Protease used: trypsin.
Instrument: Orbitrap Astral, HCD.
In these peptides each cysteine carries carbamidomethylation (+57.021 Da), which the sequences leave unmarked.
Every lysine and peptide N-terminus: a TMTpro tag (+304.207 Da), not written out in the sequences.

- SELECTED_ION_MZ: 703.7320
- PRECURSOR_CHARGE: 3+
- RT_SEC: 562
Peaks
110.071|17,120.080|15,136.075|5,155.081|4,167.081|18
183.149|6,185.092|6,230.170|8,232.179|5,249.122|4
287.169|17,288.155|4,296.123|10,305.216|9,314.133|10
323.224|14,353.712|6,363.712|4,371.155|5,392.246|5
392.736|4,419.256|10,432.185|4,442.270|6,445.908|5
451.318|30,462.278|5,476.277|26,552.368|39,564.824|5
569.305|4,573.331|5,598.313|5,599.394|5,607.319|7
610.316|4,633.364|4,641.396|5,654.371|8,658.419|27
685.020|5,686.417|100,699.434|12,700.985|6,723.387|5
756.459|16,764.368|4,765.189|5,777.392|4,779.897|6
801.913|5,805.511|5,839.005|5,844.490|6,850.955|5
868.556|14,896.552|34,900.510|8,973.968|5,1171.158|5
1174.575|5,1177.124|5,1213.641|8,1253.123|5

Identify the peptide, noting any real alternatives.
{"NGPLPIPSEGSGFTK": 0.99}

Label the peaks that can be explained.
451.318 y1, 552.368 y2, 699.434 y3, 756.459 y4, 900.510 y6, 1213.641 y9, 607.319 y9 2+, 419.256 b1, 476.277 b2, 573.331 b3, 686.417 b4, 896.552 b6, 598.313 y9-H2O 2+, 658.419 a4, 868.556 a6, 155.081 int(GP), 167.081 int(PS-H2O), 185.092 int(PS), 249.122 int(FT), 296.123 int(PSE-H2O), 314.133 int(PSE), 371.155 int(PSEG), 120.080 imm F, 305.216 tag ion

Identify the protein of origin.
Proteasome adapter and scaffold protein ECM29 (ECPAS, Q5VYK3), residues 823 to 837.

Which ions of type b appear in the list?
b1, b2, b3, b4 and b6.

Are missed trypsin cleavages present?
No missed sites.